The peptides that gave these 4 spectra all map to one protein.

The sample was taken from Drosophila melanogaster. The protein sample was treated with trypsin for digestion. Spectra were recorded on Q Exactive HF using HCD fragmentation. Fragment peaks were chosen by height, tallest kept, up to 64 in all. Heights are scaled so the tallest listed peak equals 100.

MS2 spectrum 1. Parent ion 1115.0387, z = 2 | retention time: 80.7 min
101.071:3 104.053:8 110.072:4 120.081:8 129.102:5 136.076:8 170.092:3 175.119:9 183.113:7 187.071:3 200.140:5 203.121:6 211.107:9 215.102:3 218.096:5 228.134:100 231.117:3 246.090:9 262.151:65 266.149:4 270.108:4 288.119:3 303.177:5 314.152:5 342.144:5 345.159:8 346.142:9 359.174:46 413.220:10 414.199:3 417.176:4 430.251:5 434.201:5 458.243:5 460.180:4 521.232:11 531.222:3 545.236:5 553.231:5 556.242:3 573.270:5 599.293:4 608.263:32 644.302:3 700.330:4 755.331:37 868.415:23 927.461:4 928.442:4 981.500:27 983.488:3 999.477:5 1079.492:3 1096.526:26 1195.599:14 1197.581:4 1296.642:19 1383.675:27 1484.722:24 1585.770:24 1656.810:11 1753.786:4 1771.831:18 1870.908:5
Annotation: 175.119 is y1, 262.151 is y2, 434.201 is y4, 521.232 is y5, 608.263 is y6, 755.331 is y7, 868.415 is y8, 981.500 is y9, 1096.526 is y10, 1195.599 is y11, 1296.642 is y12, 1383.675 is y13, 1484.722 is y14, 1585.770 is y15, 1656.810 is y16, 1771.831 is y17, 1870.908 is y18, 228.134 is b2, 359.174 is b3, 458.243 is b4, 573.270 is b5, 644.302 is b6, 417.176 is y4-NH3, 1079.492 is y10-NH3, 211.107 is b2-NH3, 342.144 is b3-NH3, 556.242 is b5-NH3, 200.140 is a2, 430.251 is a4, 187.071 is int DA, 203.121 is int MV-CO, 215.102 is int VD, 218.096 is int NM-CO, 231.117 is int MV, 246.090 is int NM, 270.108 is int DAT-H2O, 288.119 is int DAT, 345.159 is int NMV, 346.142 is int MVD, 104.053 is M immonium, 120.081 is F immonium
Proposed sequence: LNMVDATTSTVDLLFSSGDSR - secure

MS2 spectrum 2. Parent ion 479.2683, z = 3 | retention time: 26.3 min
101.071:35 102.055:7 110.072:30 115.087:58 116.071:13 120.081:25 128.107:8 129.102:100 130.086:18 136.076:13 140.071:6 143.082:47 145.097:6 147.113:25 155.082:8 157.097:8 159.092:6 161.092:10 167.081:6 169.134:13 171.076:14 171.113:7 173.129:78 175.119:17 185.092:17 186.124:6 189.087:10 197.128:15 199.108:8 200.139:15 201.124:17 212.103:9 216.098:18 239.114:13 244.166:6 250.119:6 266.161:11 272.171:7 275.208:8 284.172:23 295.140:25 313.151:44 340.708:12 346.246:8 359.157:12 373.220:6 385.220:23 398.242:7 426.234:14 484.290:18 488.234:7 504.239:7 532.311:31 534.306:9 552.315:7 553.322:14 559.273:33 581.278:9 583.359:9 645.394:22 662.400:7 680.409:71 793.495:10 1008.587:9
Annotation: 147.113 is y1, 284.172 is y2, 385.220 is y3, 484.290 is y4, 583.359 is y5, 680.409 is y6, 340.708 is y6^2, 793.495 is y7, 1008.587 is y9, 553.322 is y10^2, 143.082 is b2, 129.102 is y1-H2O, 130.086 is y1-NH3, 266.161 is y2-H2O, 662.400 is y6-H2O, 212.103 is b3-H2O, 313.151 is b4-H2O, 115.087 is a2, 426.234 is int PSQL, 534.306 is int PVVTH, 101.071 is Q immonium, 110.072 is H immonium
Proposed sequence: AASTPSQLPVVTHK - secure

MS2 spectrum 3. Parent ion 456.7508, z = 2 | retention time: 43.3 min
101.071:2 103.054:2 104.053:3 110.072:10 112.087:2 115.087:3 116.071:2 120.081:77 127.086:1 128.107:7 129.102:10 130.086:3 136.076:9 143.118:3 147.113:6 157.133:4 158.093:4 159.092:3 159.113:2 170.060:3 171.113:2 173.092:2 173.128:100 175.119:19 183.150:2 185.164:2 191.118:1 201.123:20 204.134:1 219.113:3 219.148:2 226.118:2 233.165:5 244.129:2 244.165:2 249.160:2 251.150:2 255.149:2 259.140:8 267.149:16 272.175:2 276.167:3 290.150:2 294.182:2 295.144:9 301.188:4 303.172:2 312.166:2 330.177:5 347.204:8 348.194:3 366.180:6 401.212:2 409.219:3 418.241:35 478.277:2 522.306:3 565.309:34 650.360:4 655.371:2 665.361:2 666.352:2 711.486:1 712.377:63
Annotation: 175.119 is y1, 276.167 is y2, 347.204 is y3, 418.241 is y4, 565.309 is y5, 712.377 is y6, 201.123 is b2, 348.194 is b3, 158.093 is y1-NH3, 259.140 is y2-NH3, 401.212 is y4-NH3, 173.128 is a2, 173.092 is int AT, 191.118 is int FA-CO, 219.113 is int FA, 226.118 is int AAT-H2O, 244.129 is int AAT, 267.149 is int FF-CO, 290.150 is int FAA, 295.144 is int FF, 366.180 is int FFA, 112.087 is R-NH3 immonium, 120.081 is F immonium
Proposed sequence: SIFFAATR - secure

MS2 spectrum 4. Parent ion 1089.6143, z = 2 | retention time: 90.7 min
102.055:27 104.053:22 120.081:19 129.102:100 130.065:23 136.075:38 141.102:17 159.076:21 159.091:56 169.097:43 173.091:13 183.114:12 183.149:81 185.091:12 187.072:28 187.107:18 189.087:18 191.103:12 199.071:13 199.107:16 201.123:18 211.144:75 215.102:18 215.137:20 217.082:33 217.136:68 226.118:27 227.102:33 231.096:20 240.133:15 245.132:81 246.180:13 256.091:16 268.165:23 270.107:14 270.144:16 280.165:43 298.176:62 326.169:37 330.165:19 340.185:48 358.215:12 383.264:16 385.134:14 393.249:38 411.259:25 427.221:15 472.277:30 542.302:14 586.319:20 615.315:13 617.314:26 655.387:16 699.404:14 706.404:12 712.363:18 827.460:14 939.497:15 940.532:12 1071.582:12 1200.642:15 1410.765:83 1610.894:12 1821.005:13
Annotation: 246.180 is y2, 472.277 is y4, 586.319 is y5, 699.404 is y6, 827.460 is y7, 1071.582 is y9, 1200.642 is y10, 1410.765 is y12, 1610.894 is y14, 1821.005 is y16, 245.132 is b2, 358.215 is b3, 655.387 is b6, 129.102 is y1-H2O, 217.136 is a2, 280.165 is int PLS-H2O, 298.176 is int PLS, 326.169 is int PEV, 340.185 is int PLE, 411.259 is int IPLS, 102.055 is E immonium, 104.053 is M immonium
Proposed sequence: MIIPLSLPLEMLQLNPEVK - secure

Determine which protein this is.
GM03859p (Kots, Q8T3N7).

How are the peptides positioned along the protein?
MIIPLSLPLEMLQLNPEVK (258-276), SIFFAATR (328-335), LNMVDATTSTVDLLFSSGDSR (604-624), AASTPSQLPVVTHK (649-662).

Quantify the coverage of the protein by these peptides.
62 of the 892 residues, or 7%.